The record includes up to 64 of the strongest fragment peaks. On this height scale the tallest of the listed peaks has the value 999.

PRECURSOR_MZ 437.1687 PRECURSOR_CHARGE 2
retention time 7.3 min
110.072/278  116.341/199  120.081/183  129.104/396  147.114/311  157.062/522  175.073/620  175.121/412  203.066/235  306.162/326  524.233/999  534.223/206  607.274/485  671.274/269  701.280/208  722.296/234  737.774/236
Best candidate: SDM(+15.99)SMMR
Match confidence: 95%
Elemental formula: C31H56N10O13S3 | Theoretical neutral mass: 872.3190 Da | Mass error: +4.3 ppm | Intensity explained: 55% | Source protein: Cytochrome b-c1 complex subunit 1, mitochondrial (COR1, P07256) | Taxon: Saccharomyces cerevisiae | Precursor neutral mass: 872.323 Da
Peak labels: 175.07 = a2 | 175.12 = y1 | 203.07 = b2 | 306.16 = y2 | 524.23 = y4 | 607.27 = y5-CH4SO | 671.27 = y5

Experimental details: The sample was prepared from Saccharomyces cerevisiae. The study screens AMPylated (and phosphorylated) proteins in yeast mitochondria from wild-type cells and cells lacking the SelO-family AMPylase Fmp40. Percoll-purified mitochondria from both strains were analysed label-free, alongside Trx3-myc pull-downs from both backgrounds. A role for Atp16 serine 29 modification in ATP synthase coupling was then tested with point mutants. Sample details: material: mitochondria; genotype: fmp40 deletion; method: Orbitrap Exploris 480, DDA positive mode. Protease used: trypsin. Tandem mass spectra were obtained by HCD.